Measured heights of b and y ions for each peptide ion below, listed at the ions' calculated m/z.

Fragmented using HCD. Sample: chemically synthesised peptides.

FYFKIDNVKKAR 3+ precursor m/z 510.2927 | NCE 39
175.119[45] y1
246.156[28] y2
251.677[6] y4++
301.211[5] y5++
311.139[34] b2
358.232[22] y6++
374.251[73] y3
415.746[36] y7++
458.207[3] b3
472.288[60] y8++
502.346[87] y4
536.335[83] y9++
586.302[1] b4
609.870[44] y10++
691.401[7] y11++
715.457[58] y6
830.484[100] y7
928.456[2] b7
943.568[99] y8
1071.663[13] y9
1218.732[1] y10

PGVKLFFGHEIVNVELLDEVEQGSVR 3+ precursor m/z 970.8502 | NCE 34
155.081[47] b2
175.119[71] y1
254.150[22] b3
418.241[12] y4
492.277[28] b9++
546.299[29] y5
556.798[100] b10++
613.340[51] b11++
662.874[24] b12++
675.342[32] y6
719.896[53] b13++
769.430[19] b14++
774.410[19] y7
833.951[27] b15++
903.453[44] y8
1018.480[70] y9
1131.564[65] y10
1244.648[36] y11
1373.691[27] y12

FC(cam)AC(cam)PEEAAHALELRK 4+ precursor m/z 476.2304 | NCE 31
147.113[6] y1
208.653[1] y3++
303.214[4] y2
308.106[58] b2
329.716[1] y5++
365.235[4] y6++
379.143[52] b3
416.298[23] y3
433.764[49] y7++
455.249[42] y12+++
469.283[24] y8++
504.801[56] y9++
508.593[5] y13+++
539.174[67] b4
545.341[20] y4
569.322[100] y10++
585.615[1] y15+++
633.844[27] y11++
636.227[12] b5
658.425[36] y5
682.370[57] y12++
729.462[49] y6
762.385[5] y13++
765.269[6] b6
866.521[15] y7
937.558[4] y8
1008.595[1] y9

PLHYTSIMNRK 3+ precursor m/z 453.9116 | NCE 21
147.113[3] y1
211.144[14] b2
256.137[1] b4++
274.652[10] y4++
306.661[7] b5++
331.194[6] y5++
348.203[7] b3
350.177[7] b6++
374.710[4] y6++
406.719[4] b7++
417.257[12] y3
425.234[13] y7++
506.766[22] y8++
511.266[5] b4
529.260[2] b9++
548.297[39] y4
575.295[100] y9++
607.311[2] b10++
612.314[2] b5
631.837[27] y10++
661.381[6] y5
699.346[16] b6
748.413[10] y6
812.430[3] b7
849.461[4] y7
1012.524[2] y8

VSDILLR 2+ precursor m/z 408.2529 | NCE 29
175.119[15] y1
187.108[14] b2
257.689[1] y4++
288.203[7] y2
302.135[6] b3
401.287[19] y3
514.371[38] y4
629.398[61] y5
716.430[100] y6

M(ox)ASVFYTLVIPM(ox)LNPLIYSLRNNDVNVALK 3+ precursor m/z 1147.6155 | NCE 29
147.113[2] y1
219.080[16] b2
260.197[3] y2
306.112[4] b3
331.234[5] y3
405.180[4] b4
552.249[6] b5
643.414[4] y6
816.360[5] b7
929.444[7] b8
972.039[4] y17++
1028.512[11] b9
1141.596[16] b10
1150.625[100] y20++
1207.167[41] y21++
1256.701[22] y22++
1313.243[13] y23++
1342.744[5] y12
1363.767[18] y24++
1445.299[10] y25++
1505.807[5] y13
1518.833[8] y26++

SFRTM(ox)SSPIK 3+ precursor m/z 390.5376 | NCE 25
147.113[21] y1
179.128[5] y3++
196.108[6] b3++
222.644[1] y4++
235.108[6] b2
246.632[1] b4++
260.197[5] y2
320.150[6] b5++
339.678[1] y6++
357.250[35] y3
363.666[3] b6++
390.202[5] y7++
391.209[7] b3
407.182[4] b7++
444.282[10] y4
455.708[3] b8++
468.253[100] y8++
492.257[6] b4
531.314[22] y5
541.787[78] y9++
639.292[6] b5
678.349[2] y6
726.324[6] b6
779.397[3] y7
813.356[6] b7

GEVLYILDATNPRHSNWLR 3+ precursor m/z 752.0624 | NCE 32
175.119[12] y1
187.071[21] b2
286.140[38] b3
399.224[8] b4
533.289[7] y8++
562.287[6] b5
640.834[7] y10++
676.353[51] y11++
733.866[26] y12++
790.408[60] y13++
790.415[60] b14++
812.416[6] y6
846.950[70] y14++
928.482[100] y15++
985.024[38] y16++
1034.558[4] y17++

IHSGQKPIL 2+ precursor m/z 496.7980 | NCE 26
132.102[2] y1
245.186[2] y2
251.150[83] b2
326.182[1] b6++
338.182[10] b3
342.239[14] y3
374.709[12] b7++
395.204[1] b4
431.251[59] b8++
440.256[78] y8++
470.334[4] y4
523.262[6] b5
598.392[1] y5
651.357[16] b6
655.414[12] y6
742.446[100] y7
748.410[2] b7
861.494[3] b8
879.505[2] y8